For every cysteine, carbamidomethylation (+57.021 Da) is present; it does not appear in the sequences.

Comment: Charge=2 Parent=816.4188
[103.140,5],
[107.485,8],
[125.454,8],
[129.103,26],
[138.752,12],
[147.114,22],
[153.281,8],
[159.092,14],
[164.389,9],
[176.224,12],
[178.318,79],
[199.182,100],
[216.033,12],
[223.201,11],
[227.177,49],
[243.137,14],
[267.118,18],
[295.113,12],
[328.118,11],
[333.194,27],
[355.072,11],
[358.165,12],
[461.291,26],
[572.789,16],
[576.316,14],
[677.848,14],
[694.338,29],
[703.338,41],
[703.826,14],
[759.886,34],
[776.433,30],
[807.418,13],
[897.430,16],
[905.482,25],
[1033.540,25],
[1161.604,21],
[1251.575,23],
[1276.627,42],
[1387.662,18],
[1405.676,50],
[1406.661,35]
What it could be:
* IIEDQQESLN(+0.98)KWK 99%
Modified residues: deamidation on N10; Formula: C72H114N18O25; Mass error: +1.7 ppm; Share of listed intensity explained: 67%; Bonds covered: 11 of 12; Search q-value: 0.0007; From protein: Lupus La protein (SSB, P05455); Organism: Homo sapiens
Explained peaks:
a(2)+ 199.182
y(11)+ 1405.676
b(2)+ 227.177
y(10)+ 1276.627
y(11)++ 703.338
y(12)++ 759.886
y(6)+ 776.433
y(11)-H2O++ 694.338
y(2)+ 333.194
y(3)+ 461.291
y(1)-H2O+ 129.103
y(7)+ 905.482
y(8)+ 1033.540
y(1)+ 147.114
y(9)+ 1161.604
y(11)-H2O+ 1387.662
y(9)-NH3++ 572.789
internal IE 243.137
immonium W 159.092
y(4)+ 576.316
precursor-H2O++ 807.418
internal IED 358.165

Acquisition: This one is from Homo sapiens. Experimental condition: strain: HepG2; material: cell lysate; extract: biotinylated RNA probe streptavidin pull-down; fraction: gel band 05. The protein sample was treated with trypsin for digestion. MS used: Orbitrap Fusion Lumos.